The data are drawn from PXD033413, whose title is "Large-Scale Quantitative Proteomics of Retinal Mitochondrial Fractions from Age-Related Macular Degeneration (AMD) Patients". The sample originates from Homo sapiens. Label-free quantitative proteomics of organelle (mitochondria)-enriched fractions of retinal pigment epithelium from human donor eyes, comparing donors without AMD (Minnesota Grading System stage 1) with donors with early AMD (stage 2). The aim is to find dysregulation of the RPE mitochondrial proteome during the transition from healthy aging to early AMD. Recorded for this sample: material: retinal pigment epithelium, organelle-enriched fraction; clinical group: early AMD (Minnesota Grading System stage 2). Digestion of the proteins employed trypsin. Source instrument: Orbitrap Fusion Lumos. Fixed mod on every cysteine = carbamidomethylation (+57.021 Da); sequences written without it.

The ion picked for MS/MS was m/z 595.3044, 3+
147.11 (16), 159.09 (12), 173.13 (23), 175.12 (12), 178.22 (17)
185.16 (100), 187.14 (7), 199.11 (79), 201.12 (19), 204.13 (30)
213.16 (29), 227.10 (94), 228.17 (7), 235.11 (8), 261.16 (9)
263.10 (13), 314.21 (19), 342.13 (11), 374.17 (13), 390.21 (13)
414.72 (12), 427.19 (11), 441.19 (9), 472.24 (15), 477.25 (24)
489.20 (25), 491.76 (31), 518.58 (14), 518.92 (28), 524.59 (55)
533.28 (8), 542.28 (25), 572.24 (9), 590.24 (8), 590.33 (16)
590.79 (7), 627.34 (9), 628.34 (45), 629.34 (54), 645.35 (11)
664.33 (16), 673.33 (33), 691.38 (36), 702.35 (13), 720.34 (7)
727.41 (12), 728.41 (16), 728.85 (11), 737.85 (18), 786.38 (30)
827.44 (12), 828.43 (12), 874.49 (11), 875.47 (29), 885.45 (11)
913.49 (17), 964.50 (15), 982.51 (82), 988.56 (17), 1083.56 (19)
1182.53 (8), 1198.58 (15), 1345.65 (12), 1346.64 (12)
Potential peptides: {"VLPEFDTPGHTLSWGK": "99%"}
Modified residues: none
Formula: C83H122N20O24
Bond coverage: 14 of 15
Protein: Beta-hexosaminidase subunit beta (HEXB, P07686)
Species: Homo sapiens
Measured neutral mass: 1782.891 Da
Residues the ladder does not order: V1-L2
What each peak is: {"y1": 147.11, "y2": 204.13, "y3": 390.21, "y4": 477.25, "y5": 590.33, "y6": 691.38, "y7": 828.43, "y7++": 414.72, "y8": 885.45, "y9": 982.51, "y9++": 491.76, "y10": 1083.56, "y10++": 542.28, "y11": 1198.58, "y12": 1345.65, "y12++": 673.33, "y13++": 737.85, "y14++": 786.38, "y14+++": 524.59, "b2": 213.16, "y9-H2O": 964.50, "y10-H2O++": 533.28, "y11-H2O++": 590.79, "y12-H2O++": 664.33, "y13-H2O++": 728.85, "a2": 185.16, "internal LS-CO": 173.13, "internal TP": 199.11, "internal LS": 201.12, "internal PE": 227.10, "internal FD-CO": 235.11, "internal FD": 263.10, "internal PEF": 374.17, "internal PEFD": 489.20, "internal PEFDT": 590.24, "Imm-W": 159.09}